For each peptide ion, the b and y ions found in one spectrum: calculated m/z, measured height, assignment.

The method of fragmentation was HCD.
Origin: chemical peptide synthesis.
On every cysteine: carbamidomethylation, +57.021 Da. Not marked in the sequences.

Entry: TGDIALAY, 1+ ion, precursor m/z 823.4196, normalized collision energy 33
m/z 159.076, i 3, label b2
m/z 182.081, i 7, label y1
m/z 253.118, i 15, label y2
m/z 274.103, i 100, label b3
m/z 366.202, i 4, label y3
m/z 387.187, i 32, label b4
m/z 458.225, i 82, label b5
m/z 571.309, i 22, label b6
m/z 642.346, i 9, label b7

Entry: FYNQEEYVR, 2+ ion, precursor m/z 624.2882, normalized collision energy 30
m/z 175.119, i 24, label y1
m/z 274.187, i 10, label y2
m/z 311.139, i 29, label b2
m/z 412.201, i 2, label y6++
m/z 425.182, i 10, label b3
m/z 437.251, i 19, label y3
m/z 469.222, i 6, label y7++
m/z 550.754, i 4, label y8++
m/z 553.241, i 2, label b4
m/z 566.293, i 29, label y4
m/z 682.283, i 1, label b5
m/z 695.336, i 41, label y5
m/z 823.394, i 32, label y6
m/z 937.437, i 100, label y7
m/z 1100.501, i 14, label y8

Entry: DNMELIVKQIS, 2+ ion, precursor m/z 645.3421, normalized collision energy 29
m/z 106.050, i 55, label y1
m/z 219.134, i 53, label y2
m/z 230.077, i 100, label b2
m/z 347.193, i 8, label y3
m/z 361.118, i 30, label b3
m/z 472.250, i 9, label b8++
m/z 475.287, i 58, label y4
m/z 490.160, i 40, label b4
m/z 530.807, i 16, label y9++
m/z 536.279, i 15, label b9++
m/z 574.356, i 46, label y5
m/z 592.821, i 8, label b10++
m/z 603.244, i 41, label b5
m/z 687.440, i 29, label y6
m/z 716.328, i 36, label b6
m/z 800.524, i 22, label y7
m/z 815.397, i 28, label b7
m/z 929.567, i 10, label y8
m/z 1060.607, i 12, label y9
m/z 1071.550, i 57, label b9

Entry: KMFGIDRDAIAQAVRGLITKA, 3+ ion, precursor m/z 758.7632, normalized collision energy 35
m/z 218.150, i 78, label y2
m/z 260.143, i 19, label b2
m/z 319.198, i 41, label y3
m/z 407.211, i 11, label b3
m/z 432.282, i 7, label y4
m/z 482.239, i 7, label b8++
m/z 517.758, i 15, label b9++
m/z 564.348, i 4, label y11++
m/z 574.300, i 19, label b10++
m/z 577.317, i 4, label b5
m/z 609.819, i 19, label b11++
m/z 673.848, i 11, label b12++
m/z 692.344, i 7, label b6
m/z 791.973, i 15, label y15++
m/z 836.951, i 7, label b15++
m/z 849.487, i 7, label y16++
m/z 857.557, i 4, label y8
m/z 865.462, i 7, label b16++
m/z 906.029, i 4, label y17++
m/z 922.004, i 30, label b17++
m/z 928.594, i 11, label y9
m/z 934.539, i 26, label y18++
m/z 978.546, i 78, label b18++
m/z 1008.073, i 96, label y19++
m/z 1029.070, i 100, label b19++
m/z 1056.652, i 7, label y10
m/z 1073.594, i 44, label y20++
m/z 1127.690, i 7, label y11
m/z 1218.630, i 4, label b11

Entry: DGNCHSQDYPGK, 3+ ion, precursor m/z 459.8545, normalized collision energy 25
m/z 147.113, i 9, label y1
m/z 151.097, i 5, label y3++
m/z 173.056, i 19, label b2
m/z 204.134, i 10, label y2
m/z 232.629, i 1, label y4++
m/z 287.099, i 4, label b3
m/z 292.598, i 3, label b5++
m/z 301.187, i 74, label y3
m/z 336.114, i 2, label b6++
m/z 354.172, i 1, label y6++
m/z 397.688, i 3, label y7++
m/z 400.143, i 3, label b7++
m/z 457.656, i 11, label b8++
m/z 464.250, i 32, label y4
m/z 466.217, i 14, label y8++
m/z 539.188, i 1, label b9++
m/z 546.232, i 50, label y9++
m/z 579.277, i 27, label y5
m/z 584.188, i 4, label b5
m/z 603.254, i 61, label y10++
m/z 631.765, i 100, label y11++
m/z 671.220, i 3, label b6
m/z 707.336, i 4, label y6
m/z 794.368, i 11, label y7
m/z 799.279, i 6, label b7
m/z 914.306, i 8, label b8
m/z 931.427, i 4, label y8
m/z 1077.369, i 3, label b9

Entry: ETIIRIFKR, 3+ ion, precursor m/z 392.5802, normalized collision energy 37
m/z 175.119, i 72, label y1
m/z 303.214, i 13, label y2
m/z 360.237, i 38, label y5++
m/z 416.779, i 100, label y6++
m/z 450.282, i 21, label y3
m/z 473.321, i 54, label y7++
m/z 523.845, i 15, label y8++
m/z 563.366, i 29, label y4
m/z 613.367, i 1, label b5

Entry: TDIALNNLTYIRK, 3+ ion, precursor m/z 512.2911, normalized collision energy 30
m/z 147.113, i 4, label y1
m/z 217.082, i 55, label b2
m/z 303.214, i 10, label y2
m/z 330.166, i 11, label b3
m/z 340.708, i 3, label y5++
m/z 397.250, i 1, label y6++
m/z 401.203, i 6, label b4
m/z 416.298, i 8, label y3
m/z 454.272, i 4, label y7++
m/z 511.293, i 29, label y8++
m/z 514.287, i 3, label b5
m/z 567.835, i 53, label y9++
m/z 579.361, i 28, label y4
m/z 603.354, i 100, label y10++
m/z 628.330, i 2, label b6
m/z 659.896, i 67, label y11++
m/z 680.409, i 70, label y5
m/z 717.409, i 20, label y12++
m/z 742.373, i 6, label b7
m/z 793.493, i 21, label y6
m/z 907.536, i 20, label y7
m/z 1021.579, i 31, label y8
m/z 1134.663, i 9, label y9
m/z 1205.700, i 5, label y10

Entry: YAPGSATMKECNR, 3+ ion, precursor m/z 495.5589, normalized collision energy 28
m/z 235.108, i 12, label b2
m/z 449.193, i 2, label y3
m/z 469.713, i 2, label y7++
m/z 505.231, i 2, label y8++
m/z 548.747, i 8, label y9++
m/z 577.258, i 24, label y10++
m/z 578.235, i 7, label y4
m/z 625.784, i 100, label y11++
m/z 661.303, i 7, label y12++
m/z 706.330, i 4, label y5
m/z 837.371, i 2, label y6
m/z 938.418, i 2, label y7

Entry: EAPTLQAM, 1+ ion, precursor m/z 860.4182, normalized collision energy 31
m/z 150.058, i 23, label y1
m/z 201.087, i 17, label b2
m/z 349.154, i 26, label y3
m/z 399.187, i 18, label b4
m/z 462.238, i 15, label y4
m/z 512.271, i 30, label b5
m/z 640.330, i 28, label b6
m/z 660.339, i 100, label y6
m/z 711.367, i 16, label b7

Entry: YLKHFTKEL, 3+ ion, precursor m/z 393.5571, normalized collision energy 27
m/z 132.102, i 38, label y1
m/z 261.145, i 5, label y2
m/z 271.658, i 22, label b4++
m/z 277.155, i 19, label b2
m/z 319.181, i 20, label y5++
m/z 345.192, i 4, label b5++
m/z 387.711, i 74, label y6++
m/z 389.239, i 21, label y3
m/z 395.716, i 7, label b6++
m/z 405.250, i 4, label b3
m/z 451.758, i 93, label y7++
m/z 459.763, i 25, label b7++
m/z 490.287, i 31, label y4
m/z 508.300, i 100, label y8++
m/z 524.285, i 47, label b8++
m/z 542.309, i 9, label b4
m/z 637.356, i 21, label y5
m/z 689.377, i 3, label b5
m/z 774.414, i 30, label y6
m/z 790.425, i 8, label b6
m/z 902.509, i 5, label y7

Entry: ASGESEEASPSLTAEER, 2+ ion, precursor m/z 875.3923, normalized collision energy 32
m/z 159.076, i 7, label b2
m/z 175.119, i 12, label y1
m/z 216.098, i 3, label b3
m/z 304.162, i 16, label y2
m/z 345.140, i 12, label b4
m/z 432.173, i 4, label b5
m/z 433.204, i 6, label y3
m/z 451.733, i 2, label y8++
m/z 504.241, i 10, label y4
m/z 561.215, i 5, label b6
m/z 605.289, i 18, label y5
m/z 690.258, i 7, label b7
m/z 718.373, i 5, label y6
m/z 761.295, i 4, label b8
m/z 805.405, i 6, label y7
m/z 848.327, i 3, label b9
m/z 902.458, i 100, label y8
m/z 989.490, i 61, label y9
m/z 1060.527, i 46, label y10
m/z 1189.570, i 28, label y11
m/z 1318.612, i 12, label y12
m/z 1405.644, i 18, label y13

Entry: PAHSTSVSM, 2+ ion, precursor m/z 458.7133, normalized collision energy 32
m/z 150.058, i 100, label y1
m/z 169.097, i 3, label b2
m/z 237.090, i 80, label y2
m/z 247.622, i 2, label b5++
m/z 291.138, i 4, label b6++
m/z 306.156, i 17, label b3
m/z 384.188, i 3, label b8++
m/z 393.188, i 11, label b4
m/z 494.236, i 13, label b5
m/z 581.268, i 36, label b6
m/z 680.336, i 9, label b7
m/z 767.368, i 7, label b8
m/z 819.367, i 2, label y8